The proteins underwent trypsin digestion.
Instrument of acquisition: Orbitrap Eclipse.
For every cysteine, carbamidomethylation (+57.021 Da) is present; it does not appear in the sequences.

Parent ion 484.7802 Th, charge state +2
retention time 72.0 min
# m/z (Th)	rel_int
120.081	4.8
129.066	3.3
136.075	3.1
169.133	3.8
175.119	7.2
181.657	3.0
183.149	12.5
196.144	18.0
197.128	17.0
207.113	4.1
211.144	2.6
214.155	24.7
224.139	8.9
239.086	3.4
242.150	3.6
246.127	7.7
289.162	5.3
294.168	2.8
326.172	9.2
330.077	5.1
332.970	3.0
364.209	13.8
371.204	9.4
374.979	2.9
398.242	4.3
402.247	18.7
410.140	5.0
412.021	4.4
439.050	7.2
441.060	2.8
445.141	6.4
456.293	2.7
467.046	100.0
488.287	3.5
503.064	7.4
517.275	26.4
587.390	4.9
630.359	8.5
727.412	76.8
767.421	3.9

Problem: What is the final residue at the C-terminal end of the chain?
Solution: R, arginine.

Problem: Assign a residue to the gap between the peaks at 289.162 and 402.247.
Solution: Delta = 113.085; match: leucine or isoleucine (L/I) (residue mass 113.084).

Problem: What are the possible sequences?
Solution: QLPIDLGGR (high, 99%)

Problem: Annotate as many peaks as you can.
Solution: 175.119 = y1 | 289.162 = y3 | 402.247 = y4 | 517.275 = y5 | 630.359 = y6 | 727.412 = y7 | 364.209 = y7²⁺ | 242.150 = b2 | 224.139 = b2-H2O | 214.155 = a2 | 183.149 = int. LP-CO | 211.144 = int. LP | 326.172 = int. PID

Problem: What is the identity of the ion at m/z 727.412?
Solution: m/z 727.412 is assigned as y7, that is, the last 7 residues (PIDLGGR), charge 1+.

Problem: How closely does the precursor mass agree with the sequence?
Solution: With a calculated m/z of 484.7798, the error comes to +0.8 ppm.

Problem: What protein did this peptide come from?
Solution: Probable CDP-diacylglycerol pyrophosphatase (cdh, P9WPG9), residues 177 to 185.

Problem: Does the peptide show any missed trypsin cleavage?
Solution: No site was missed.